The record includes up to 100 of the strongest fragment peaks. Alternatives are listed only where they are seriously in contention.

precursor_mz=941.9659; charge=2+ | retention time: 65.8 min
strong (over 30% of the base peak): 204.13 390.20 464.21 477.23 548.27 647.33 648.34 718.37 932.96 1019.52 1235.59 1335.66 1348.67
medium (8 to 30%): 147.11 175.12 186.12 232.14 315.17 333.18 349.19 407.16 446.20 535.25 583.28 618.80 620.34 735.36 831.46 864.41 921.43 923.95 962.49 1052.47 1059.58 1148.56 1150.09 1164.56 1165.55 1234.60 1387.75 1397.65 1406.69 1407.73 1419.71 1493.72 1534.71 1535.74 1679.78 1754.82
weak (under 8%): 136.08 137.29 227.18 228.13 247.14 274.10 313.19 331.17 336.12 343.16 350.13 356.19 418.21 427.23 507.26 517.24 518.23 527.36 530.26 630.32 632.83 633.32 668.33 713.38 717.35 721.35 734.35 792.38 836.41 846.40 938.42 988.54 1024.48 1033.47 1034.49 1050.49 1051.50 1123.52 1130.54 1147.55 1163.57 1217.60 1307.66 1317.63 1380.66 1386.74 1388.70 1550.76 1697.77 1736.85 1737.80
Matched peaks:
y1 +K	147.11
y2 +G	204.13
y3 +E	333.18
y4 +G	390.20
y5 +S	477.23
y6 +A	548.27
y7 +V	647.33
y8 +A	718.37
y9 +L	831.46
y10 +M	962.49
y11 +G	1019.52
y12 +E	1148.56
y13 +S	1235.59
y14 +L	1348.67
y15 +A	1419.71
y18 +GYD	1754.82
b2 +KG	186.12
b3 +Y	349.19
b4 +D	464.21
b5 +A	535.25
b6 +L	648.34
b7 +S	735.36
b8 +E	864.41
b9 +G	921.43
b10 +M	1052.47
b11 +L	1165.55
b11²⁺	583.28
b12²⁺ +A	618.80
b13 +V	1335.66
b13²⁺	668.33
b14 +A	1406.69
b15 +S	1493.72
b16 +G	1550.76
b17 +E	1679.78
y3-H2O	315.17
y6-H2O	530.26
y12-H2O	1130.54
y18-NH3	1737.80
b3-H2O	331.17
b4-H2O	446.20
b5-H2O	517.24
b5-NH3	518.23
b6-H2O	630.32
b7-H2O	717.35
b8-H2O	846.40
b11-H2O	1147.55
b13-H2O	1317.63
a5	507.26
a6	620.34
a13	1307.66
parent-H2O²⁺	932.96
SEG internal	274.10
GYD internal	336.12
YDA internal	350.13
GYDA internal	407.16
Imm-Y	136.08
Plausible peptides:
1. KGYDALSEGMLAVASGEGK (0.99)
Formula: C80H131N21O29S
Error: +1.6 ppm
Intensity explained: 83%
Bond coverage: 18 of 18
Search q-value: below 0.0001
Measured neutral mass: 1881.917 Da
Another precursor seems to contribute: AANEVYAELEASNEPFK, charge 2, m/z 941.45; its peaks: y6 721.35, y7 792.38, y11 1234.60, y12 1397.65

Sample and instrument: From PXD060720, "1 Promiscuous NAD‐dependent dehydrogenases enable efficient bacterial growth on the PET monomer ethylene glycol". Species of origin: Paracoccus denitrificans SD1. Experimental condition: material: cells. Digested with trypsin. These are HCD spectra acquired on Orbitrap Exploris 480.